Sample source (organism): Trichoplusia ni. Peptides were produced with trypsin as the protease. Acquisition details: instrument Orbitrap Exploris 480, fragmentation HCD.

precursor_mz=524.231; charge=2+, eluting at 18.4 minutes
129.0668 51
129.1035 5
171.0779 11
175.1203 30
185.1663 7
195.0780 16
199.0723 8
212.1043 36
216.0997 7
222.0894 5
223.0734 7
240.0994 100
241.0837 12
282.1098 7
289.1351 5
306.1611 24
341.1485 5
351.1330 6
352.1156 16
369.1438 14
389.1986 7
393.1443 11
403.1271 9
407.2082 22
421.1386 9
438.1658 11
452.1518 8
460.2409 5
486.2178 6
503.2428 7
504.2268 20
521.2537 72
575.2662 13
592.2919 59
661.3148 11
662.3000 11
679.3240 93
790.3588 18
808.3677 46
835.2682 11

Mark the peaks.
y1 +R 175.1203 | y2 +M 306.1611 | y3 +T 407.2082 | y4 +N 521.2537 | y5 +A 592.2919 | y6 +S 679.3240 | y7 +E 808.3677 | b2 +(-17.03)-QQ 240.0994 | b3 +E 369.1438 | y2-NH3 289.1351 | y3-H2O 389.1986 | y4-H2O 503.2428 | y4-NH3 504.2268 | y5-NH3 575.2662 | y6-H2O 661.3148 | y6-NH3 662.3000 | y7-H2O 790.3588 | b2-H2O 222.0894 | b2-NH3 223.0734 | b3-H2O 351.1330 | b3-NH3 352.1156 | b4-H2O 438.1658 | a2 212.1043 | a3 341.1485 | internal-NT 216.0997

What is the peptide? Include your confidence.
(-17.03)-QQESANTMR, probability 99%